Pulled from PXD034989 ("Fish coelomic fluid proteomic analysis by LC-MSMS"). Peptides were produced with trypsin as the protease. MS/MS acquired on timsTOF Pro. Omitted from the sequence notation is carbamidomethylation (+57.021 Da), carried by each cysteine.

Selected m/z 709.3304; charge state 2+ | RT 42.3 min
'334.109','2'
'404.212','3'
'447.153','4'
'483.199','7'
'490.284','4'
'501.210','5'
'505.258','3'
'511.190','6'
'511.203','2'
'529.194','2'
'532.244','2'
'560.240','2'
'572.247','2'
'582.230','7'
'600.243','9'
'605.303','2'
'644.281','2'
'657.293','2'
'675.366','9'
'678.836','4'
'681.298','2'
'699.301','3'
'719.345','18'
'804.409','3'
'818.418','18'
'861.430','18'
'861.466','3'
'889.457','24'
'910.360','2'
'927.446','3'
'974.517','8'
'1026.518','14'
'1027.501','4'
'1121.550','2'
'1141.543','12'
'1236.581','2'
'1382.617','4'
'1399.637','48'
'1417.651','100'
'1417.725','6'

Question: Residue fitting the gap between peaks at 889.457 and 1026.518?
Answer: The gap comes to 137.061. The residue that fits is histidine (H), residue mass 137.059.

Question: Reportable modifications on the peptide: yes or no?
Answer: None.

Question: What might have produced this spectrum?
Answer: {"EFDHAVNDALMR": "secure, 99%"}

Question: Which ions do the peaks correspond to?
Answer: 490.284 = y4+; 501.210 = a4+; 511.190 = b4-H2O+; 529.194 = b4+; 572.247 = a5+; 582.230 = b5-H2O+; 600.243 = b5+; 605.303 = y5+; 681.298 = b6-H2O+; 699.301 = b6+; 719.345 = y6+; 818.418 = y7+; 889.457 = y8+; 910.360 = b8-H2O+; 1026.518 = y9+; 1141.543 = y10+; 1417.651 = precursor+

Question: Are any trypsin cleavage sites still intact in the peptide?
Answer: Zero missed sites.

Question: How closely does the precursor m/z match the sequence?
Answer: The theoretical value, m/z 709.3301, yields a relative error of +0.5 ppm.